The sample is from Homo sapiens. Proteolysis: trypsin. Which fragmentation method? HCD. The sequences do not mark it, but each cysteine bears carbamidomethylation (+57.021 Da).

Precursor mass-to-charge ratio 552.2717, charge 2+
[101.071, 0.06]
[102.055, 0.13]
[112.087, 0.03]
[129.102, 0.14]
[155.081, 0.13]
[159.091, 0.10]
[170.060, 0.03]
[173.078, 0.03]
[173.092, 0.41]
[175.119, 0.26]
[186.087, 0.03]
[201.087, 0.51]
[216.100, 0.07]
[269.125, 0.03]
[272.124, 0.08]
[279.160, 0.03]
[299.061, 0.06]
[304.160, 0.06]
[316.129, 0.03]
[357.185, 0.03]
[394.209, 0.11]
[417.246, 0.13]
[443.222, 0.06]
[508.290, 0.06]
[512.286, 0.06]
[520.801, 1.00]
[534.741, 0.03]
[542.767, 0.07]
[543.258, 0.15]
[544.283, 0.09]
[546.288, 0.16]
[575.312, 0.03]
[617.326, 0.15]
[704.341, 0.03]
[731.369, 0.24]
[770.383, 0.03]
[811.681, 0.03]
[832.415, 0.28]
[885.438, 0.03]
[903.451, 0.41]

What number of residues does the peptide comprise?
10 residues.

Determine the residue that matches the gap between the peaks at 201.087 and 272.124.
Observed 71.037, residue mass 71.037, matched to alanine (A).

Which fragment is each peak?
175.119,y1 +R
304.160,y2 +E
417.246,y3 +L
546.288,y4 +E
617.326,y5 +A
731.369,y6 +N
832.415,y7 +T
903.451,y8 +A
201.087,b2 +AE
272.124,b3 +A
357.185,y6-H2O²⁺
885.438,y8-H2O
443.222,y8-H2O²⁺
173.092,a2
186.087,int(NA)
216.100,int(TN)
102.055,Imm-E
112.087,Imm-R-NH3

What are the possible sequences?
1. AEATNAELER, almost certain, 99%